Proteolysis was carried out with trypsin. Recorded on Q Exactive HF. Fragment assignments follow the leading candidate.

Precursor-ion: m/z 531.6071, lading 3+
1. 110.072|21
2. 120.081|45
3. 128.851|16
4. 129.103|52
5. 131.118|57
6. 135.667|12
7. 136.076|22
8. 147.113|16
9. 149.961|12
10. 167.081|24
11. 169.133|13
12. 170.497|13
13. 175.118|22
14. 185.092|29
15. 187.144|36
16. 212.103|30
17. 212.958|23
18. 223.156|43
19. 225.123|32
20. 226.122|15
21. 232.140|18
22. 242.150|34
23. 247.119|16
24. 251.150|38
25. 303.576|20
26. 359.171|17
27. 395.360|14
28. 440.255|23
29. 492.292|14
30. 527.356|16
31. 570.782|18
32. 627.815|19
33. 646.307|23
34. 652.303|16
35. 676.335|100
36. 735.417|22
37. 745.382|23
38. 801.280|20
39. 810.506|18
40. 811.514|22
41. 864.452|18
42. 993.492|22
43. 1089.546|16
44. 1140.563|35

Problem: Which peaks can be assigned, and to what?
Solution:
  175.118 y1 +R
  232.140 y2 +G
  492.292 y4 +FL
  735.417 y6 +DK
  864.452 y7 +E
  993.492 y8 +E
  1140.563 y9 +F
  570.782 y9 2+
  627.815 y10 2+ +N
  676.335 y11 2+ +P
  242.150 b2 +LQ
  225.123 b2-NH3
  359.171 internal PNF
  120.081 immonium F

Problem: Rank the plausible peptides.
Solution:
1. LQPNFEEDKFLGR, 0.99

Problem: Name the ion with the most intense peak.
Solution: That's y11 2+ at m/z 676.335, in other words the last 11 residues (PNFEEDKFLGR), charge 2+.

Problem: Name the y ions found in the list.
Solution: y1, y2, y4, y6, y7, y8, y9, y10 and y11.

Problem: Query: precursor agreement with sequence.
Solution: Theoretical m/z 531.6071; mass error 0.0 ppm.